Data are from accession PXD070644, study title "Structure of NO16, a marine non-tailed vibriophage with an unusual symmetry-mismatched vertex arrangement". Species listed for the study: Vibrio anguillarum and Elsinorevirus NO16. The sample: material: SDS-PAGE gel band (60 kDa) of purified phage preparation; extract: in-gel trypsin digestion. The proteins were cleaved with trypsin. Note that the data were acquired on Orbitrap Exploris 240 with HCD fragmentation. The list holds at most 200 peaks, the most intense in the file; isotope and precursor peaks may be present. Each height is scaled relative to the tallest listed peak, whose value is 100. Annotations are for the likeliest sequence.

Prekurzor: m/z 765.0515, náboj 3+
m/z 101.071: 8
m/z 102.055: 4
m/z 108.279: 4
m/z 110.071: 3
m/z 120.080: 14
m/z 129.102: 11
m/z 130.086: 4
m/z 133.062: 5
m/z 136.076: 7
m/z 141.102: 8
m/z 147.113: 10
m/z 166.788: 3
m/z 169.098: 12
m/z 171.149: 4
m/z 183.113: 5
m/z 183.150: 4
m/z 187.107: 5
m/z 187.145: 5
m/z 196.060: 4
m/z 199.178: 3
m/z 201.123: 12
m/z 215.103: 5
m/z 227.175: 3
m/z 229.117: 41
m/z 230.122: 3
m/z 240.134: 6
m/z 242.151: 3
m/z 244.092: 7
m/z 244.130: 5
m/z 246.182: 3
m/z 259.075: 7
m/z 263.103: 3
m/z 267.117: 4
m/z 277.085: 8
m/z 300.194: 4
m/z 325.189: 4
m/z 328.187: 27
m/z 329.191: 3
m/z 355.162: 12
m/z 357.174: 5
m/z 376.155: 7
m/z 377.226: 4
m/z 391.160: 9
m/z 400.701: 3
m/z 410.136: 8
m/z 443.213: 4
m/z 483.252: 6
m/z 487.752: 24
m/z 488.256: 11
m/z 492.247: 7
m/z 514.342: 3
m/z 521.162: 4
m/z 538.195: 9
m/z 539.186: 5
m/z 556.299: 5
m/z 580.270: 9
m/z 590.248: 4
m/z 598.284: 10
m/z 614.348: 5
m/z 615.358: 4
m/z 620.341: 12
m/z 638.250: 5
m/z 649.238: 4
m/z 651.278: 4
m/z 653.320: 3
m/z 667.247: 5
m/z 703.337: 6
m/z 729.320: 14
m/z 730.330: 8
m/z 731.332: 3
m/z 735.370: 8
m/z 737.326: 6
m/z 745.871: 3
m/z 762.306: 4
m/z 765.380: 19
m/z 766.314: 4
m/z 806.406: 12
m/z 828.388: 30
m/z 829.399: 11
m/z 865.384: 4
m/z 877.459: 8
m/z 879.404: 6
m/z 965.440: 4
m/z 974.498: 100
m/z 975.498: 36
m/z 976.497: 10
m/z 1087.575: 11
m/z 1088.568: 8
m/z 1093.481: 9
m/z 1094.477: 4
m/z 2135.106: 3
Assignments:
| m/z | ion |
|---|---|
| 147.113 | y1 |
| 246.182 | y2 |
| 377.226 | y3 |
| 492.247 | y4 |
| 620.341 | y5 |
| 735.370 | y6 |
| 806.406 | y7 |
| 877.459 | y8 |
| 974.498 | y9 |
| 487.752 | y9^2+ |
| 1087.575 | y10 |
| 229.117 | b2 |
| 328.187 | b3 |
| 556.299 | b5 |
| 703.337 | b6 |
| 965.440 | b8 |
| 1093.481 | b9 |
| 129.102 | y1-18 |
| 130.086 | y1-17 |
| 201.123 | a2 |
| 300.194 | a3 |
| 141.102 | internal-PA-28 |
| 169.098 | internal-PA |
| 187.107 | internal-DV-28 |
| 215.103 | internal-DV |
| 227.175 | internal-LI |
| 240.134 | internal-PAA |
| 242.151 | internal-QL |
| 244.092 | internal-DQ |
| 244.130 | internal-DK |
| 259.075 | internal-EM[+15.9949]-18 |
| 263.103 | internal-FD |
| 277.085 | internal-EM[+15.9949] |
| 355.162 | internal-PAAD |
| 357.174 | internal-DQL |
| 376.155 | internal-VEM[+15.9949] |
| 391.160 | internal-FDQ |
| 410.136 | internal-M[+15.9949]FD |
| 443.213 | internal-DVVE |
| 538.195 | internal-M[+15.9949]FDQ |
| 598.284 | internal-PAADKD |
| 101.071 | immonium Q |
| 102.055 | immonium E |
| 120.080 | immonium F |
| 230.122 | b2 isotope |
| 329.191 | b3 isotope |
| 488.256 | y9^2+ isotope |
| 975.498 | y9 isotope |
| 976.497 | y9 2nd isotope |
| 1094.477 | b9 isotope |
Suggested sequence: IDVVEM[+15.9949]FDQLIPAADKDMVK
Posterior probability: 99%
Modifications: oxidation on M6
Precursor error: -2.4 ppm
Intensity explained: 69%
Cleavages seen: 16 of 19
Source protein: Dihydrolipoyl dehydrogenase (lpdA, A0A191W1L6)
Position in protein: 201-220
Organism: Vibrio anguillarum
Neutral mass: 2292.133 Da
Order taken from the database: I1-D2, V4-E5, F7-D8